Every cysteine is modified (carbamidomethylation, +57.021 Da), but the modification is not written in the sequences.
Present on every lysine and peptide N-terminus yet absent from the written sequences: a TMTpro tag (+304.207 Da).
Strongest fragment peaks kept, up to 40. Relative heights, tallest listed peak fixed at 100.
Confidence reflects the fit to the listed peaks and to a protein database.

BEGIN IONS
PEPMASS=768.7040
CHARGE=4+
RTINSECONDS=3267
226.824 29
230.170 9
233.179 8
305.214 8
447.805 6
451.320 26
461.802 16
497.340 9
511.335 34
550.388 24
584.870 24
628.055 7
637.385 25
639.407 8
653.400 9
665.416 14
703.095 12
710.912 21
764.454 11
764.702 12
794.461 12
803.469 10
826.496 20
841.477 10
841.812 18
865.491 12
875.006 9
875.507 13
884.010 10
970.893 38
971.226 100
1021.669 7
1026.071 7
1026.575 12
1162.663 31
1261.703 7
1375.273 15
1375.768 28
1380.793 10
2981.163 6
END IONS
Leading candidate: KNAVFHDGKPVTAEDVK
Certainty: confident, 99%
Modified residues: only the fixed ones | Formula: C114[13C]28H231N27[15N]8O38 | Theoretical neutral mass: 3070.7921 Da | Bond coverage: 11 of 16 | From protein: ABC-type Dipeptide transport protein, periplasmic (dppA, Q6MQU9) | Residues: 99-115 | Order not shown by the fragments: K1-A3, G8-K9, P10-T12
Matched peaks: 305.214 (tag ion), 451.320 (y1), 461.802 (b3^2), 511.335 (b4^2), 550.388 (y2), 584.870 (b5^2), 637.385 (b9^3), 653.400 (b6^2), 665.416 (y3), 710.912 (b7^2), 764.454 (p-17^4), 764.702 (p-17^4 iso1), 794.461 (y4), 826.496 (y10^2), 841.477 (b15^3), 841.812 (b15^3 iso1), 865.491 (y5), 875.006 (y11-18^2), 875.507 (y11-18^2 iso1), 884.010 (y11^2), 1021.669 (b4), 1026.071 (y13^2), 1026.575 (y13^2 iso1), 1162.663 (y8), 1261.703 (b15^2)

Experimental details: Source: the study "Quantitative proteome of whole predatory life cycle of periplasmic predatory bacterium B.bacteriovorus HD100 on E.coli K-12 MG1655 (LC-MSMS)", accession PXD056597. Organism of origin: Bdellovibrio bacteriovorus HD100. The enzyme used for digestion was trypsin. MS used: Orbitrap Fusion Lumos.